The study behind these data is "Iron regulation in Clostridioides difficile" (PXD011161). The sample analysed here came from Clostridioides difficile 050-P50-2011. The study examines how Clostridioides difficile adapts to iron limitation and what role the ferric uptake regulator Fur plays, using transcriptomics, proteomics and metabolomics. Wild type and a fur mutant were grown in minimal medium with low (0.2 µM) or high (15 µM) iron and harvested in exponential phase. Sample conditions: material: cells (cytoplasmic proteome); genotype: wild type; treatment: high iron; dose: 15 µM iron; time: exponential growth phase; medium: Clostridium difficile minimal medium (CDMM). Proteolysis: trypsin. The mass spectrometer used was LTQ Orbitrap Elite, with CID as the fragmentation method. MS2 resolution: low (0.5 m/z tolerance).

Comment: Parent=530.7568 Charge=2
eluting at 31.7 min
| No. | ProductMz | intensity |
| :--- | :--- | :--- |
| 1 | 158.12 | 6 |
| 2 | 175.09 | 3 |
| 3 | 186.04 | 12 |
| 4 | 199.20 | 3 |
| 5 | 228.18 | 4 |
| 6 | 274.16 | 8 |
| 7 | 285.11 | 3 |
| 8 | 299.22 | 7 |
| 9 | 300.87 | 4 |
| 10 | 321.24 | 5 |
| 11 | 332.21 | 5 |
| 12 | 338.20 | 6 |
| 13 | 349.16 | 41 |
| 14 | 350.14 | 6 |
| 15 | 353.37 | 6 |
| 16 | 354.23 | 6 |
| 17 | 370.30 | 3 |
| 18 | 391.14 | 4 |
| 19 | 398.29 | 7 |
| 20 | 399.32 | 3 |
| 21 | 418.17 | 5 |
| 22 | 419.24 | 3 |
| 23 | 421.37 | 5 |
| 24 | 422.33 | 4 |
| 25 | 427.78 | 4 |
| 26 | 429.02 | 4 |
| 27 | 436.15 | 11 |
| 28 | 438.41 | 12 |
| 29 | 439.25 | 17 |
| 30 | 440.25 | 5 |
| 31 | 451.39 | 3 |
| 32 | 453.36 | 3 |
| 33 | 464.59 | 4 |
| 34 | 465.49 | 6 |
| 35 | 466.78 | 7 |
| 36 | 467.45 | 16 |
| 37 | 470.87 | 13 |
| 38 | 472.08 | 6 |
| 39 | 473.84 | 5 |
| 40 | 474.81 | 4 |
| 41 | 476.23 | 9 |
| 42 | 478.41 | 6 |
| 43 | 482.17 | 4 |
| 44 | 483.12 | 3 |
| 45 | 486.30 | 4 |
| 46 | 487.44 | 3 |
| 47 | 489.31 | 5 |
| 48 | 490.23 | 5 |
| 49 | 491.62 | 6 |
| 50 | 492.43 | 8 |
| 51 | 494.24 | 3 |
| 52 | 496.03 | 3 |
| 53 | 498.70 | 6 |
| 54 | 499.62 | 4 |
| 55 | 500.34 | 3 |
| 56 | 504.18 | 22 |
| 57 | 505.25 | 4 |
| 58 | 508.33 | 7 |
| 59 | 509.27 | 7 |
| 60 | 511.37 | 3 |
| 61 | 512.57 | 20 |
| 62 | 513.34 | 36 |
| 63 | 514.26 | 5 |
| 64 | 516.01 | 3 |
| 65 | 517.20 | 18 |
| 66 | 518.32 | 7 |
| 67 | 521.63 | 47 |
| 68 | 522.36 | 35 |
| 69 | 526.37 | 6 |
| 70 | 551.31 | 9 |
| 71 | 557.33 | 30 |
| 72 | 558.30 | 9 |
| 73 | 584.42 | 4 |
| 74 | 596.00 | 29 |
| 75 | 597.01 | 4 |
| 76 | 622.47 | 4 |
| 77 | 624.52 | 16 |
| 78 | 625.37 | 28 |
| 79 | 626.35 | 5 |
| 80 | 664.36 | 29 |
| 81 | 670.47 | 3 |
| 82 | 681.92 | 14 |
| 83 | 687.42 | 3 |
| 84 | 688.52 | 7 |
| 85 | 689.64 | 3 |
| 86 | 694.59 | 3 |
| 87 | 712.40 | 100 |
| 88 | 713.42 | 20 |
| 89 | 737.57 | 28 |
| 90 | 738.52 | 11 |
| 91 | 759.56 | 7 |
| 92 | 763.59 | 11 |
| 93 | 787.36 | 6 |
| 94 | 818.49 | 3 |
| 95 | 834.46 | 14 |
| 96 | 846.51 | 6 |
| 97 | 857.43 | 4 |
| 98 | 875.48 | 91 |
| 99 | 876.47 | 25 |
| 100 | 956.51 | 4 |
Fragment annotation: y1 +R (175.09) | y2 +Y (338.20) | y3 +T (439.25) | y4 +S (526.37) | y5 +V (625.37) | y6 +S (712.40) | y7 +Y (875.48) | y7^2 (438.41) | b2 +NA (186.04) | b3 +Y (349.16) | b4 +S (436.15) | y4-H2O (508.33) | y7-H2O (857.43) | b3-NH3 (332.21) | b4-H2O (418.17) | b5-H2O (517.20) | p-H2O^2 (521.63) | b3 isotope (350.14) | y3 isotope (440.25) | y5 isotope (626.35) | y6 isotope (713.42) | y7 isotope (876.47)
Best hit: NAYSVSTYR
Estimated probability: 99%
Mass error: +0.5 ppm | Intensity explained: 43% | Observed mass: 1059.499 Da | Stretches of unproven order: N1-A2